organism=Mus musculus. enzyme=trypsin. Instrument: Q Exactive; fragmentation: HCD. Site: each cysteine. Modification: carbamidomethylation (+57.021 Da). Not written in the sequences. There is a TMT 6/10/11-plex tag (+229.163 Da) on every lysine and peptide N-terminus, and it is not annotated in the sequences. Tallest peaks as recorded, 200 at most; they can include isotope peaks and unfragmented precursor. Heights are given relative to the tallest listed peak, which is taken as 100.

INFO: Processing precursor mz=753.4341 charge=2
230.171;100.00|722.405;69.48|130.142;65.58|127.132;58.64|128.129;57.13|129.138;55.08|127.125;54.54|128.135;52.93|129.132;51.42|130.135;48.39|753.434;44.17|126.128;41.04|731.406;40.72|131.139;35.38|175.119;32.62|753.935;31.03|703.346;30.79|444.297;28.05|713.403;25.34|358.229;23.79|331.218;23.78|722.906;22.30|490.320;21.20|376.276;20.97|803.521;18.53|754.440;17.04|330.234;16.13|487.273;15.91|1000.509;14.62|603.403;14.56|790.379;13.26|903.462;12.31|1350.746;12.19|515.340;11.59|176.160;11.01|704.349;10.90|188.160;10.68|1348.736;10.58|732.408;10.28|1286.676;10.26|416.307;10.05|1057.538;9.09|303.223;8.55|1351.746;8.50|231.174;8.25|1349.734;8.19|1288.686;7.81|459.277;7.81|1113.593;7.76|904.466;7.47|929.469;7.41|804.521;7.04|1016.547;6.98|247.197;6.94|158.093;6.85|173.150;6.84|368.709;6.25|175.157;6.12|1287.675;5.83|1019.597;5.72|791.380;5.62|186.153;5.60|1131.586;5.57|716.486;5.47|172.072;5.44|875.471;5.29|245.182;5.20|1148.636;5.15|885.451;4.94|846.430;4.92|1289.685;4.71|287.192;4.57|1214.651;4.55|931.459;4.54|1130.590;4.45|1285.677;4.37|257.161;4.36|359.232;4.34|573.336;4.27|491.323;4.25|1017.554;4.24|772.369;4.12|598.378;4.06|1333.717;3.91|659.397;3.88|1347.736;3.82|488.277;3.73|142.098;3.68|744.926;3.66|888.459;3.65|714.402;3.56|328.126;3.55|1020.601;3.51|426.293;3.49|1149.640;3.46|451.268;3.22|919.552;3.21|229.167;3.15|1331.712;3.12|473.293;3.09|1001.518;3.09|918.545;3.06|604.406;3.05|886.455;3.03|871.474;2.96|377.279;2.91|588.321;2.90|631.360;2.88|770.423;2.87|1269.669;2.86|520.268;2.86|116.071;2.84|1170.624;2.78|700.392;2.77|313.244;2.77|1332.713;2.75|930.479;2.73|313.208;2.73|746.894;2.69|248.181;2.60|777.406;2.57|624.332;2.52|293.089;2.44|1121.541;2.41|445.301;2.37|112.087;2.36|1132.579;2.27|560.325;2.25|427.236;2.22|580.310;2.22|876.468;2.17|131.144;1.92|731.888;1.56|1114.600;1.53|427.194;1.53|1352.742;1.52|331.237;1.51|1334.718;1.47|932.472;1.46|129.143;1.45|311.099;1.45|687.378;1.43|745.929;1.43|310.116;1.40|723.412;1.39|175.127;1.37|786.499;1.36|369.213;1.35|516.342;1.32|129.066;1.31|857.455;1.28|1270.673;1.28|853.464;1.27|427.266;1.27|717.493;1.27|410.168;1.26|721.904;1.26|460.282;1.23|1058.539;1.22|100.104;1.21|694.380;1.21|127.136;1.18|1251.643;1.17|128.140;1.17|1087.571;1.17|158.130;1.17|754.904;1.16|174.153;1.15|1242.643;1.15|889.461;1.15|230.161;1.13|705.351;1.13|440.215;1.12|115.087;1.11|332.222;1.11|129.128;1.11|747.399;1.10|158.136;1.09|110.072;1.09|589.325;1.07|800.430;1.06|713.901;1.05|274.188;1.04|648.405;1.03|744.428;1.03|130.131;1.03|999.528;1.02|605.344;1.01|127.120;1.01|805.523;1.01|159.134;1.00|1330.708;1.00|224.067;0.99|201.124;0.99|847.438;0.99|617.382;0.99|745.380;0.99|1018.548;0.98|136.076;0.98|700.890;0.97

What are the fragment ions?
reporter 126.128, reporter 127.120, reporter 127.125, reporter 127.132, reporter 127.136, reporter 128.129, reporter 128.135, reporter 128.140, reporter 129.128, reporter 129.132, reporter 129.138, reporter 129.143, reporter 130.131, reporter 130.135, reporter 130.142, reporter 131.139, reporter 131.144, cleaved tag 230.171, cleaved tag M+1 231.174, a1 330.234, a1 M+1 331.237, b1 358.229, b1 M+1 359.232, y1 376.276, y1 M+1 377.279, y6-NH3 2+ 451.268, a2 459.277, a2 M+1 460.282, y2-NH3 473.293, b2 487.273, b2 M+1 488.277, y2 490.320, y2 M+1 491.323, a3 560.325, b3 588.321, b3 M+1 589.325, y3 603.403, y3 M+1 604.406, b4 703.346, b4 M+1 704.349, b4 M+2 705.351, y4 716.486, y4 M+1 717.493, p-H2O 2+ 744.428, p-NH3 2+ 744.926, p 2+ 753.434, p 2+ M+1 753.935, p 2+ M+2 754.440, b5-H2O 772.369, y5-NH3 786.499, b5 790.379, b5 M+1 791.380, y5 803.521, y5 M+1 804.521, y5 M+2 805.523, a6 875.471, a6 M+1 876.468, b6-H2O 885.451, b6-H2O M+1 886.455, b6 903.462, b6 M+1 904.466, y6 918.545, y6 M+1 919.552, b7-NH3 999.528, b7 1016.547, b7 M+1 1017.554, b7 M+2 1018.548, y7 1019.597, y7 M+1 1020.601, b8 1130.590, b8 M+1 1131.586, y8 1148.636, y8 M+1 1149.640

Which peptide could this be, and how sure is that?
QETDSLLNK
Estimated probability: 99%
Close rivals: none found

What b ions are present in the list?
b1, b2, b3, b4, b5, b6, b7 and b8.

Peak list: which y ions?
y1, y2, y3, y4, y5, y6, y7 and y8.

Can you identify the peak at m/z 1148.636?
m/z 1148.636 = y8; the last 8 residues (ETDSLLNK), charge 1+.